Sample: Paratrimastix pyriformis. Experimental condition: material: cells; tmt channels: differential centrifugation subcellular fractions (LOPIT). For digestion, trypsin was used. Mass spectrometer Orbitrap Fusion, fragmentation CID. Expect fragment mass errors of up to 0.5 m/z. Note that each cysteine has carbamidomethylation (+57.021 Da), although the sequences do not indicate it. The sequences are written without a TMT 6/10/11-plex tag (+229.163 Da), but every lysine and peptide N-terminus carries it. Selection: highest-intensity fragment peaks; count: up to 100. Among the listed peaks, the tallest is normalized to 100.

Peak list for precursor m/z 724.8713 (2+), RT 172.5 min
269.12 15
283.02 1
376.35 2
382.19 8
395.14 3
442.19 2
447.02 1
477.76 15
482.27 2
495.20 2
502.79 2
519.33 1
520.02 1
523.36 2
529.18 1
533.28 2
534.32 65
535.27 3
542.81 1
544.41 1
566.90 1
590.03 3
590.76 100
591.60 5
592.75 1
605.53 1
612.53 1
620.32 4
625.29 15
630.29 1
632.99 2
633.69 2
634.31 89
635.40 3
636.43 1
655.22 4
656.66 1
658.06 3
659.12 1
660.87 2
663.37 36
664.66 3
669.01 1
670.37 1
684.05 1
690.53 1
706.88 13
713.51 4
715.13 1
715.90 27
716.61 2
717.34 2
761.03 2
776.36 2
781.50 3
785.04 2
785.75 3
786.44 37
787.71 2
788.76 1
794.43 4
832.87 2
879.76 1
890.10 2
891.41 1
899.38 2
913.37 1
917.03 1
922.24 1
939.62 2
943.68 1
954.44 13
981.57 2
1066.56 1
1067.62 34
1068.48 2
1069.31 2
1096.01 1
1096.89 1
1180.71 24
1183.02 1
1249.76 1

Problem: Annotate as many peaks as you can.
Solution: 269.12 -> y(2); 382.19 -> y(3); 663.37 -> y(6); 794.43 -> y(7); 655.22 -> b(3); 786.44 -> b(4); 954.44 -> b(6); 1067.62 -> b(7); 1180.71 -> b(8); 715.90 -> prec-H2O(2+); 1068.48 -> b(7)+i

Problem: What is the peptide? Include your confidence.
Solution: DFYMPALLSY (prob. 99%)